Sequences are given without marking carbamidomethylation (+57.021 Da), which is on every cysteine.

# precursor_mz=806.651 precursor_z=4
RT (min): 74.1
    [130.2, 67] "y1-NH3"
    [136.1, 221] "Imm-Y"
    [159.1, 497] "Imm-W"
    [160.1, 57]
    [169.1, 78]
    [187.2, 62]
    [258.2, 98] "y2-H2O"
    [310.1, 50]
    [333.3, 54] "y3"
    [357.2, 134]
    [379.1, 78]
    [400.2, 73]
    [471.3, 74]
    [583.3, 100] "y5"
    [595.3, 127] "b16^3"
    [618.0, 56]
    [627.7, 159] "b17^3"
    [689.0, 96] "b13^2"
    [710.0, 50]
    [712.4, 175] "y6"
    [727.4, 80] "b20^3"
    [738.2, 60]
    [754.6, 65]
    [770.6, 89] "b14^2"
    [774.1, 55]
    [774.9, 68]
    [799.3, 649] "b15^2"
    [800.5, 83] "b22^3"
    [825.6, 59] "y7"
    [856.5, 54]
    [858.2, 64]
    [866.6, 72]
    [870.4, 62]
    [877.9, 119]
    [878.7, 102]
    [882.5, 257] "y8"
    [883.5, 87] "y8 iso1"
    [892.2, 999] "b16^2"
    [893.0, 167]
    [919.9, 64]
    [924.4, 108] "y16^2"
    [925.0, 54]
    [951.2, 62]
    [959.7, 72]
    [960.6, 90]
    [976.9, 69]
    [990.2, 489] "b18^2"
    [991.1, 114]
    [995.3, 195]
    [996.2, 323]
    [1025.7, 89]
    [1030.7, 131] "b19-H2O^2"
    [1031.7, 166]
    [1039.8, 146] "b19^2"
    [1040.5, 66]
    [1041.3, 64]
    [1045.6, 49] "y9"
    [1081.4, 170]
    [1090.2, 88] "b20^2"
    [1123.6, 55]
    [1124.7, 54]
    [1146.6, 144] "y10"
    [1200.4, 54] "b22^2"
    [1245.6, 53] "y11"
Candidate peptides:
* GGDELNRPRPGLNYGWPVVTYGIEYSGEK 99%
Mods: none; Calculated monoisotopic mass: 3222.5734 Da; Backbone bonds with an ion: 13 of 28; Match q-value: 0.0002; Order not shown by the fragments: G1-N13, Y25-S26, G27-K29

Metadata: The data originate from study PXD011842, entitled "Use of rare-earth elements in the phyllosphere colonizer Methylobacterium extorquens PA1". The sample derives from Methylorubrum extorquens PA1. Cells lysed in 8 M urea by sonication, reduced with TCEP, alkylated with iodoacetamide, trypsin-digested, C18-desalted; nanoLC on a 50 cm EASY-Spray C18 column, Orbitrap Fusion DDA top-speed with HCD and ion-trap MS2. Conditions of this sample: strain: PA1; material: bacterial cells. The peptides result from digestion with trypsin. Fragmentation by HCD; spectra measured on Orbitrap Fusion. MS2 resolution: low (0.5 m/z tolerance).